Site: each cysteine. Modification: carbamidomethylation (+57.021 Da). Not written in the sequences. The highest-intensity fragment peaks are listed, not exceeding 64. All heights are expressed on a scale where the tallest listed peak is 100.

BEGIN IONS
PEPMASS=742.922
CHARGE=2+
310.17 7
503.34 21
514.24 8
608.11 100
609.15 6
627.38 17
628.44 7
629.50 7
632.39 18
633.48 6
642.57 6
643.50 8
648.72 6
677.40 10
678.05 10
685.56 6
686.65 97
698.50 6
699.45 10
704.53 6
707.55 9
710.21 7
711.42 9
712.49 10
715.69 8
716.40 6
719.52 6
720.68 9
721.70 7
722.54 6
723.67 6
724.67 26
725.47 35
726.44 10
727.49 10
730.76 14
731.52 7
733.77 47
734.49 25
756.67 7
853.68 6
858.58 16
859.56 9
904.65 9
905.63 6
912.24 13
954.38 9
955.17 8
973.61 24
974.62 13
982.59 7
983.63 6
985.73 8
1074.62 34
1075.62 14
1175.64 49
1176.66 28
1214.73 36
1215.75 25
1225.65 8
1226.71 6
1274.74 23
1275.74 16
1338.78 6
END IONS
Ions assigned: 503.34 is y4, 632.39 is y5, 858.58 is y7, 973.61 is y8, 1074.62 is y9, 1175.64 is y10, 1274.74 is y11, 686.65 is y12++, 310.17 is b3, 627.38 is b6, 853.68 is b8, 982.59 is b9, 1225.65 is b11, 1338.78 is b12, 677.40 is y12-H2O++, 712.49 is a7, 733.77 is precursor-H2O++, 628.44 is b6 M+1, 633.48 is y5 M+1, 859.56 is y7 M+1, 974.62 is y8 M+1, 983.63 is b9 M+1, 1075.62 is y9 M+1, 1176.66 is y10 M+1, 1226.71 is b11 M+1, 1275.74 is y11 M+1
Sequence: LPVTTDIIEGWIK (99%)
Explained intensity: 50%
Cleavages seen: 10 of 12
Order not fixed by the main ion series: G10-W11

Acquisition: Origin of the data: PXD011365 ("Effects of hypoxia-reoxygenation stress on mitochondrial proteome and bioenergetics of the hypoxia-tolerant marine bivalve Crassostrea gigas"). Derived from Magallana gigas. Sample details: material: gill mitochondria; extract: phosphoprotein-enriched mitochondrial proteins. Proteolysis was carried out with trypsin. Fragment m/z values are accurate only to about 0.5.